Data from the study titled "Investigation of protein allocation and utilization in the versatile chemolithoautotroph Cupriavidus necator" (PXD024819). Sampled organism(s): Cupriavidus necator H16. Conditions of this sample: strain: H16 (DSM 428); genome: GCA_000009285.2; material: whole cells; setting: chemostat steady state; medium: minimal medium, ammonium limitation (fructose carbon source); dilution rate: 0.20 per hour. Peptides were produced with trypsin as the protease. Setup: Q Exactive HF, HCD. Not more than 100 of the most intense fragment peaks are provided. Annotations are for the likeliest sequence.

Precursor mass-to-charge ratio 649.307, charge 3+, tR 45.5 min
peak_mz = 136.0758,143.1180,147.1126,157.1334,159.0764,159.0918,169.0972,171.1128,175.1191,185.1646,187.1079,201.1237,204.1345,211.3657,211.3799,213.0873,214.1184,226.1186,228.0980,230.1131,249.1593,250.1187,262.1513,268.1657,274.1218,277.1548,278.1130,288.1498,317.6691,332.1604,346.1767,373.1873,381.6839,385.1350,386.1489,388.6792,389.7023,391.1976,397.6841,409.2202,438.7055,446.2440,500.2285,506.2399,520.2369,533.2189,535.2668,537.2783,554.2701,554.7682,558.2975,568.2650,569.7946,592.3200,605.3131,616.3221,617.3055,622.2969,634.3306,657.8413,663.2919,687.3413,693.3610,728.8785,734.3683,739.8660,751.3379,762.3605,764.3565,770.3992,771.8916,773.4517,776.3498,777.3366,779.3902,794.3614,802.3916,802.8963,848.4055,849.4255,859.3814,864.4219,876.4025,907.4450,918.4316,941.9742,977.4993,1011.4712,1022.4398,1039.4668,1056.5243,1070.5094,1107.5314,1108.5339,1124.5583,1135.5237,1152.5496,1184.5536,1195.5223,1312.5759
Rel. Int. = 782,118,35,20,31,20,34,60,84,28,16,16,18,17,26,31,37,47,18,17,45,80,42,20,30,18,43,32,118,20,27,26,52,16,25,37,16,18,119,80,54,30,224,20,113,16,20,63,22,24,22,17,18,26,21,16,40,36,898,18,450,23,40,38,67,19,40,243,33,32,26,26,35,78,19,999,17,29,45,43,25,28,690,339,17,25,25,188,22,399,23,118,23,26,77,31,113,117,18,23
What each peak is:
- 175.12: y1 +R
- 262.15: y2 +S
- 409.22: y3 +F
- 537.28: y4 +Q
- 634.33: y5 +P
- 317.67: y5^2
- 794.36: y6 +C(+57.02)
- 397.68: y6^2
- 907.45: y7 +I
- 1070.51: y8 +Y
- 1184.55: y9 +N
- 288.15: b2 +RM
- 500.23: b4 +PD
- 663.29: b5 +Y
- 762.36: b6 +V
- 381.68: b6^2
- 876.40: b7 +N
- 438.71: b7^2
- 1039.47: b8 +Y
- 520.24: b8^2
- 1152.55: b9 +I
- 1312.58: b10 +C(+57.02)
- 616.32: y5-H2O
- 617.31: y5-NH3
- 776.35: y6-H2O
- 777.34: y6-NH3
- 388.68: y6-H2O^2
- 859.38: b7-NH3
- 1022.44: b8-NH3
- 1135.52: b9-NH3
- 568.27: b9-NH3^2
- 734.37: a6
- 848.41: a7
- 1011.47: a8
- 1124.56: a9
- 213.09: internal PD
- 214.12: internal VN
- 226.12: internal PQ
- 249.16: internal YI-CO
- 250.12: internal NY-CO
- 274.12: internal IC(+57.02)
- 277.15: internal YI
- 278.11: internal NY
- 373.19: internal PQF
- 386.15: internal C(+57.02)PQ
- 391.20: internal NYI
- 533.22: internal C(+57.02)PQF
- 136.08: imm. Y
Top hit: RMPDYVNYIC(+57.02)PQFSR, confident, 99%
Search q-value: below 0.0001
Protein's organism: Cupriavidus necator
Measured neutral mass: 1944.899 Da